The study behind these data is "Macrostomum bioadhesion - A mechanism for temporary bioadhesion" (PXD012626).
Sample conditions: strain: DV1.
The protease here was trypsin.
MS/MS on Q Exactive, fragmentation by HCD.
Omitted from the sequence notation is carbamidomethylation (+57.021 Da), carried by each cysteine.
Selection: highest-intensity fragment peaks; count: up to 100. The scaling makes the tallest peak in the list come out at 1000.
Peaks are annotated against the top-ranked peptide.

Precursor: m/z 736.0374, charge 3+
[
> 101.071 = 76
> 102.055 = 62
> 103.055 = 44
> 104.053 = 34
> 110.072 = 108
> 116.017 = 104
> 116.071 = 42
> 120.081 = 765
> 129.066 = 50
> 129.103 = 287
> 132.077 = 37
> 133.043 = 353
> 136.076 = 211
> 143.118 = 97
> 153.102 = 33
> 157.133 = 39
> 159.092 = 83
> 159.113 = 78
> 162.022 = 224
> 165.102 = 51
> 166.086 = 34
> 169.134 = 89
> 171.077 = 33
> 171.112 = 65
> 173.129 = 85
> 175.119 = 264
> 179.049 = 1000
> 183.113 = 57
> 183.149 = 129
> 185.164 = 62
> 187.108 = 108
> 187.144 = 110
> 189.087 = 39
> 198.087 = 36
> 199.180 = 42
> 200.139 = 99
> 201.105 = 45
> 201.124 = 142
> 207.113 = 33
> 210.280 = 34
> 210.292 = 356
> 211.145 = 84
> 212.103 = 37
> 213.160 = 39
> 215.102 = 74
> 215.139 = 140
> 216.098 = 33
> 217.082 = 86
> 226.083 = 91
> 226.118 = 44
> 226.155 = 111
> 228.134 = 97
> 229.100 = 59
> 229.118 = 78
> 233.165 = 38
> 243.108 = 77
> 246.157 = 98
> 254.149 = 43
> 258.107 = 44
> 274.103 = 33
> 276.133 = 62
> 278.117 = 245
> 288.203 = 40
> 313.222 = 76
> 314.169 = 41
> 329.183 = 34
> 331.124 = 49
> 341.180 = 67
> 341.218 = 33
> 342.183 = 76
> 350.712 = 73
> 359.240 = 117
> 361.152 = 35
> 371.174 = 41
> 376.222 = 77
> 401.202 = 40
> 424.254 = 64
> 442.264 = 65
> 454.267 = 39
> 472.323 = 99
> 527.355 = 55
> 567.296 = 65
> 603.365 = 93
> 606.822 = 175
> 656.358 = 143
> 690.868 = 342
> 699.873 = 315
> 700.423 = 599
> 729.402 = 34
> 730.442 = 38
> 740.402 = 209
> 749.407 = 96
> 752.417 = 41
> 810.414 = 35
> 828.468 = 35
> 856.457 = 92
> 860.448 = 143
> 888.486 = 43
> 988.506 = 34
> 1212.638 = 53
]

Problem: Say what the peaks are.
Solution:
175.119,y1 +R
246.157,y2 +A
359.240,y3 +L
472.323,y4 +L
603.365,y5 +M
700.423,y6 +P
350.712,y6++
860.448,y7 +C
988.506,y8 +Q
226.155,b2 +PK
341.180,b3 +D
454.267,b4 +L
888.486,b8
331.124,SEN internal
342.183,PML internal
101.071,immonium Q
102.055,immonium E
104.053,immonium M
120.081,immonium F
133.043,immonium C(cam)

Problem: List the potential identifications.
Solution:
1) PKDLFSSISENQCPMLLAR (0.99)

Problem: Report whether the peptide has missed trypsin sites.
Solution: The number of missed sites is 1: after K2.

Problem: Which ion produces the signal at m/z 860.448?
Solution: That peak, m/z 860.448, is y7: the last 7 residues (CPMLLAR), charge 1+.

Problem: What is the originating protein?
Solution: VWFD domain-containing protein (A0A1I8H5S9), residues 1811 to 1829; it is shared, with other genes numbering 3.

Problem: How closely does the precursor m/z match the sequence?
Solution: Calculated m/z 736.0380 implies an error of -0.8 ppm.